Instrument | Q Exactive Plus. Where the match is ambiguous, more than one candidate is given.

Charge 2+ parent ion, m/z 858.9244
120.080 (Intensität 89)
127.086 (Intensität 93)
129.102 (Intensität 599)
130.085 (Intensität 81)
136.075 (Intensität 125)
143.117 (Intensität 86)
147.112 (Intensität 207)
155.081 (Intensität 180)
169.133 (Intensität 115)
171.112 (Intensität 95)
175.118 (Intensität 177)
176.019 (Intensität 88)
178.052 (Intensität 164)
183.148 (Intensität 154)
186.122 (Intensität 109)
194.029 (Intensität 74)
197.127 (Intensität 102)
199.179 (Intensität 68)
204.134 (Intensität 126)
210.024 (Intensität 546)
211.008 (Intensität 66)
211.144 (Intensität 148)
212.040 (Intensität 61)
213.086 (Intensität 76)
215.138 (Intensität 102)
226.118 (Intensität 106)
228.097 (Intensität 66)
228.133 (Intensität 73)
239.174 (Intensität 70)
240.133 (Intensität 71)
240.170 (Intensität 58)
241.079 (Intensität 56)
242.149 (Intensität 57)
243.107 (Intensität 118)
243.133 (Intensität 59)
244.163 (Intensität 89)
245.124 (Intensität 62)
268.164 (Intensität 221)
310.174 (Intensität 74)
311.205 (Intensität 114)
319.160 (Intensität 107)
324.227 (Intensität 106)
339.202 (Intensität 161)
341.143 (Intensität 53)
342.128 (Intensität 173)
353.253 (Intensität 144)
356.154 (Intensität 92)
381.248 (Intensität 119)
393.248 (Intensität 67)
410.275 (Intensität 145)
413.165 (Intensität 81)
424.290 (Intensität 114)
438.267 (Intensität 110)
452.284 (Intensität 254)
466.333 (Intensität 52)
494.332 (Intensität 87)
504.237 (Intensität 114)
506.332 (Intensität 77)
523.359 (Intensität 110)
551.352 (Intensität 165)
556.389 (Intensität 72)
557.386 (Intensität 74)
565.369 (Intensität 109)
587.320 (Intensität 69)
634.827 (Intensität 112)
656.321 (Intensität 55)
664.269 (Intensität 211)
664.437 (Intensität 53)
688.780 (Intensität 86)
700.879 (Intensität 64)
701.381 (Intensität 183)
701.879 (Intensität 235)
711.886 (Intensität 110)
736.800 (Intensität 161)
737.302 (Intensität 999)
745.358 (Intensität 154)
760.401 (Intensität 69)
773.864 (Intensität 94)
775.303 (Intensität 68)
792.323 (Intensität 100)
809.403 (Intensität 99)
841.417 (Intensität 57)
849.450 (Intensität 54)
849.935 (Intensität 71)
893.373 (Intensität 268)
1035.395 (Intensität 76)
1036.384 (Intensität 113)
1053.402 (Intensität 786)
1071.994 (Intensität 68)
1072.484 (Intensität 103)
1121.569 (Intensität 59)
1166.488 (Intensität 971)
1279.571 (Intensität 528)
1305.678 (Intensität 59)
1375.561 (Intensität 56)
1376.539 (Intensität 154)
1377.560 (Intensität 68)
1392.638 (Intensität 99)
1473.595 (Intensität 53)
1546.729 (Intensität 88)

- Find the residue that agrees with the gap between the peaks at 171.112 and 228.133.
  Measured gap 57.021 versus residue mass 57.021: a match to glycine (G).

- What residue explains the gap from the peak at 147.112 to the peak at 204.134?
  Between the peaks lies a gap of 57.022, matching glycine (G), for which the residue mass is 57.021.

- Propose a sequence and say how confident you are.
  VAGPLLLC[Carbamidomethyl]TQC[Carbamidomethyl]GQDGK - 0.99

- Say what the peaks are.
  129.10 → y1-H2O
130.09 → y1-NH3
143.12 → a2
147.11 → y1
171.11 → b2
186.12 → y2-H2O
204.13 → y2
226.12 → int(AGP)
228.13 → b3
268.16 → int(GPL)
319.16 → y3
324.23 → int(PLL)
339.20 → int(AGPL)
381.25 → int(GPLL)
410.28 → a5
438.27 → b5
504.24 → y5
523.36 → a6
551.35 → b6
664.27 → y6
664.44 → b7
745.36 → y13²⁺
773.86 → y14²⁺
775.30 → y7-NH3
792.32 → y7
893.37 → y8
1035.40 → y9-H2O
1036.38 → y9-NH3
1053.40 → y9
1166.49 → y10
1279.57 → y11
1546.73 → y14

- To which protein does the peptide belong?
  Histone-lysine N-methyltransferase 2B (Kmt2b, O08550), residues 1431 to 1446.